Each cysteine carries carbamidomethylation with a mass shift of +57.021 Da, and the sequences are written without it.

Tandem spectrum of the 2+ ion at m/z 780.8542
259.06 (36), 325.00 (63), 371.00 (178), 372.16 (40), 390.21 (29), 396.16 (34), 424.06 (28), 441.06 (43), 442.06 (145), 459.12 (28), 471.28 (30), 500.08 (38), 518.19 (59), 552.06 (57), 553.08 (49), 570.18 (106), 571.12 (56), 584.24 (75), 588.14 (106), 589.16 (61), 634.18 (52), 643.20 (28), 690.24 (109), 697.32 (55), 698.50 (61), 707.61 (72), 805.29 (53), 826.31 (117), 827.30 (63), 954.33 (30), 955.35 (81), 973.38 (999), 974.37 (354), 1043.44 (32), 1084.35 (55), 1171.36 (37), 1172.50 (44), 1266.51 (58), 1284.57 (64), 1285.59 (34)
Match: ESGDAQPADTAKIEE
Match probability: 99%
Modified residues: none
Monoisotopic mass: 1559.6951 Da
Precursor mass error: -0.8 ppm
Explained intensity: 72%
Cleavages seen: 7 of 14
Source protein: Nascent polypeptide-associated complex subunit alpha (egd2, P87147)
Position in protein: 107-121
Species: Schizosaccharomyces pombe
Measured neutral mass: 1559.694 Da
Residues whose order the peaks leave open: E1-D4, A5-Q6, P7-A8, T10-A11
Ions assigned:
390.21	y3
518.19	y4
690.24	y6
805.29	y7
973.38	y9
1172.50	y11
588.14	b6
1043.44	b11
1171.36	b12
1284.57	b13
259.06	y2-H2O
500.08	y4-H2O
1084.35	y10-NH3
371.00	b4-H2O
442.06	b5-H2O
570.18	b6-H2O
954.33	b10-H2O
1266.51	b13-H2O
955.35	y9-H2O or b10-NH3
974.37	y9 13C
1285.59	b13 13C

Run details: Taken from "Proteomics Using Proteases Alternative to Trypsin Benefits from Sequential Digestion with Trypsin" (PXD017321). Sampled organism(s): Schizosaccharomyces pombe OY26. Experimental condition: strain: oy26; material: whole cell lysate; extract: in-gel digest with GluC. Proteins were digested with Glu-C. How were the spectra acquired? On LTQ Orbitrap Elite, using CID. Expect fragment mass errors of up to 0.5 m/z.